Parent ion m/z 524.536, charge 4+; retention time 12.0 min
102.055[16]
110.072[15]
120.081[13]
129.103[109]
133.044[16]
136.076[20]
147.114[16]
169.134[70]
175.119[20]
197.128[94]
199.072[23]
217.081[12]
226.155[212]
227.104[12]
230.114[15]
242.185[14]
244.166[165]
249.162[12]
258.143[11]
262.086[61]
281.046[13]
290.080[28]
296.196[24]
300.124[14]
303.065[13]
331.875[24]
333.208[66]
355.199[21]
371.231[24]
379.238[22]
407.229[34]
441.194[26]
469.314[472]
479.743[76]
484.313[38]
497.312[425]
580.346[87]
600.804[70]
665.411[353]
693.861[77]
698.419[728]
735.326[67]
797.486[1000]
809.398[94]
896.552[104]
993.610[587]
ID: IKELNNTC[+57.0215]EPVVTQPKPK, secure
Modifications: carbamidomethylation on C8; Calculated mass: 2094.1143 Da; Explained intensity: 81%; Bond coverage: 11 of 17; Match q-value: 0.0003; Neutral mass: 2094.115 Da; Order not fixed by the main ion series: I1-K2, N5-T7, C8-E9, T13-Q14, P15-K16
Annotated peaks: 797.49: y7, 698.42: y6, 993.61: y9, 469.31: y4, 497.31: y9++, 226.16: y2-H2O, 244.17: y2, 129.10: y1-H2O, 896.55: y8, 197.13: int. PV, 580.35: b5-H2O, 169.13: int. PV-CO, 262.09: int. TC[+57.0215], 484.31: b4, 407.23: b7++, 290.08: int. C[+57.0215]E, 371.23: b3, 296.20: int. PVV, 331.88: y9+++, 102.06: imm. E, 133.04: imm. C(cam), 147.11: y1, 230.11: int. TQ, 242.19: b2, 227.10: int. EP, 258.14: int. KE

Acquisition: Protein digestion was performed with trypsin.